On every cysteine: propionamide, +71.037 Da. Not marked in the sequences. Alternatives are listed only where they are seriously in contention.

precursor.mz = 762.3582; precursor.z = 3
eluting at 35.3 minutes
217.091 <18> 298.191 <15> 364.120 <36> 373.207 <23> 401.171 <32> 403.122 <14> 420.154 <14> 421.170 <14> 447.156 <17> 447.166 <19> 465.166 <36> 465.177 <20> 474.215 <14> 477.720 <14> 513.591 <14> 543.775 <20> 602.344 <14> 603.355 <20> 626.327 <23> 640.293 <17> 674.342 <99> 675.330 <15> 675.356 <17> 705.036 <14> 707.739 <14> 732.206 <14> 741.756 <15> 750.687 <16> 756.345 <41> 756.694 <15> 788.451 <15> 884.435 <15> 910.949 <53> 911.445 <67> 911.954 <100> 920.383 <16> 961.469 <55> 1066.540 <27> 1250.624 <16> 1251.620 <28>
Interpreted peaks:
y17²⁺ 2nd isotope 911.954
y12²⁺ 674.342
y17²⁺ isotope 911.445
y18²⁺ 961.469
y17²⁺ 910.949
prec-H2O³⁺ 756.345
b4 465.166
b3 364.120
y9 1066.540
y3 373.207
b4-H2O 447.156
y11 1250.624
y7 788.451
y5 602.344
Top hit: TDM(ox)TPSTTSPPSYDSVTKPEK (probable)
PTMs: oxidation on M3 | Mass error: +4.9 ppm | Share of listed intensity explained: 57% | Bonds covered: 8 of 20 | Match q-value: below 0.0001 | Protein match: Sodium channel protein type 2 subunit alpha (SCN2A, Q99250) | Location: 1963-1983 | Observed mass: 2284.053 Da | Stretches of unproven order: T1-M3, P5-S9, P11-S12, Y13-D14, S15-V16, T17-K18, P19-K21

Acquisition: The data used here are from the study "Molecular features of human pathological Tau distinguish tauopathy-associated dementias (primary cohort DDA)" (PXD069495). The specimen is from Homo sapiens. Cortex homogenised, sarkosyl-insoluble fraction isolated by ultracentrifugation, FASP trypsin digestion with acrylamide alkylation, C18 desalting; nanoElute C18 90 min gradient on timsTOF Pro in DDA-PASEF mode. The peptides result from digestion with trypsin. Measured on timsTOF Pro.